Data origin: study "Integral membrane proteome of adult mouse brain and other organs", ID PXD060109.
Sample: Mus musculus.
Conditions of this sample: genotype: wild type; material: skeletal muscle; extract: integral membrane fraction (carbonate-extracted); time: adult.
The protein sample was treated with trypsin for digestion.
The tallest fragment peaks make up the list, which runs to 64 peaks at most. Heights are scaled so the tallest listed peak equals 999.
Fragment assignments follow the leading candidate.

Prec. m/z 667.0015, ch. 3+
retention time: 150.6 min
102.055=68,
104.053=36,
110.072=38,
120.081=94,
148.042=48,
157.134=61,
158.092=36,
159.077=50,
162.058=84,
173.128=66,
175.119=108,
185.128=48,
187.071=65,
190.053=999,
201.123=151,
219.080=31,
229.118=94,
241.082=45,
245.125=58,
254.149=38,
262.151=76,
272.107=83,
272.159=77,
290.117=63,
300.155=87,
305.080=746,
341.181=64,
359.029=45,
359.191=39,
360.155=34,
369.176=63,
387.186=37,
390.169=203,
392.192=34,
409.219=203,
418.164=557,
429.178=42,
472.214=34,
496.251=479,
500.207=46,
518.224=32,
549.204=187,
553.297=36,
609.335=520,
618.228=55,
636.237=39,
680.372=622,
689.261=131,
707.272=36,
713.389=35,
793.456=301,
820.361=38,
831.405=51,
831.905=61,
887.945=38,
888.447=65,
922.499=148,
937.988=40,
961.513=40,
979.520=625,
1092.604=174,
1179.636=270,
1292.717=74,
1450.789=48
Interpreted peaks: immonium E = 102.055; immonium M = 104.053; immonium F = 120.081; internal AL-CO = 157.134; y(1)-NH3 = 158.092; internal SA = 159.077; a(1) = 162.058; internal LS-CO = 173.128; y(1) = 175.119; internal AL = 185.128; internal GE = 187.071; b(1) = 190.053; internal LS = 201.123; internal MS = 219.080; internal DL = 229.118; b(2)-CH4SO = 241.082; y(2)-NH3 = 245.125; internal SAL-H2O = 254.149; y(2) = 262.151; internal MSA-H2O = 272.107; internal SAL = 272.159; internal MSA = 290.117; internal LGE = 300.155; b(2) = 305.080; internal SALS = 359.191; internal DLM = 360.155; internal SLGE = 387.186; a(3) = 390.169; y(3)-NH3 = 392.192; y(3) = 409.219; b(3) = 418.164; y(4) = 496.251; b(4) = 549.204; y(5) = 609.335; b(5)-H2O = 618.228; b(5) = 636.237; y(6) = 680.372; b(6)-H2O = 689.261; b(6) = 707.272; y(7) = 793.456; b(7) = 820.361; y(8) = 922.499; y(9)-H2O = 961.513; y(9) = 979.520; y(10) = 1092.604; y(11) = 1179.636; y(12) = 1292.717; y(14) = 1450.789
Peptide: (+42.01)-M(+15.99)DLMSALSLGELALSFSR
Posterior probability: 0.99
PTMs: acetylation on the N-terminus and oxidation on M1 | Molecular formula: C86H143N21O29S2 | Monoisotopic mass: 1997.9802 Da | Backbone bonds with an ion: 17 of 17 | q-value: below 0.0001 | Organism: Mus musculus | Neutral mass: 1997.983 Da